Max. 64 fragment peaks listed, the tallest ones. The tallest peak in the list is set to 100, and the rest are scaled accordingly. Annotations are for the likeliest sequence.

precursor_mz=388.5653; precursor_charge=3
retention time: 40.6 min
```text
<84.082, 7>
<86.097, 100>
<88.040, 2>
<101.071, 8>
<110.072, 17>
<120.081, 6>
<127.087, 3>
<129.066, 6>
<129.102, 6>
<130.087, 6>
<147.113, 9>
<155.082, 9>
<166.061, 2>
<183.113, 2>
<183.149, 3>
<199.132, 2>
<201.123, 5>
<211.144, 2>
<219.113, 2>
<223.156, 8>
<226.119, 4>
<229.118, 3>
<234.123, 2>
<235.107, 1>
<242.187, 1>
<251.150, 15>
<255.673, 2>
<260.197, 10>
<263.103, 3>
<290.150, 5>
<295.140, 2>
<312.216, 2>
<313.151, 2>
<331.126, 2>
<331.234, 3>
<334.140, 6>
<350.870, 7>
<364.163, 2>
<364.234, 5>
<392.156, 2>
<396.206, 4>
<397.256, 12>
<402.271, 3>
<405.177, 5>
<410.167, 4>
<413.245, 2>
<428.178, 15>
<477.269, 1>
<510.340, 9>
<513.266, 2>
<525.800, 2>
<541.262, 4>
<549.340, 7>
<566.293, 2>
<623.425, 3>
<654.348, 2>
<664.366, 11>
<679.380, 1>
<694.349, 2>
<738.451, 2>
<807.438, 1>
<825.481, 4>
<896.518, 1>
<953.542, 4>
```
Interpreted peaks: 147.113 [y1] | 260.197 [y2] | 397.256 [y3] | 199.132 [y3++] | 510.340 [y4] | 255.673 [y4++] | 623.425 [y5] | 312.216 [y5++] | 738.451 [y6] | 825.481 [y7] | 413.245 [y7++] | 896.518 [y8] | 953.542 [y9] | 525.800 [y10++] | 350.870 [y10+++] | 211.144 [b2] | 541.262 [b6] | 654.348 [b7] | 129.102 [y1-H2O] | 130.087 [y1-NH3] | 242.187 [y2-H2O] | 183.149 [a2] | 513.266 [a6] | 101.071 [internal GA-CO] | 127.087 [internal PG-CO] | 129.066 [internal GA] | 155.082 [internal PG] | 223.156 [internal IH-CO] | 226.119 [internal PGA] | 251.150 [internal IH] | 313.151 [internal PGAS] | 331.126 [internal GASD] | 364.234 [internal IIH] | 428.178 [internal PGASD] | 84.082 [imm(K-NH3)] | 86.097 [imm(L/I)] | 88.040 [imm(D)] | 110.072 [imm(H)]
Candidates:
  LPGASDIIHIK (99%)
Modifications: none
Precursor error: +2.6 ppm
Share of listed intensity explained: 77%
Precursor neutral mass: 1162.674 Da
Residues the ladder does not order: none
Probably co-isolated: IDFAALK (2+, m/z 389.23): 229.118 [b2] | 331.234 [y3] | 402.271 [y4] | 549.340 [y5] | 664.366 [y6]

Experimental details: Peptides were produced with trypsin as the protease. Fragmentation = HCD.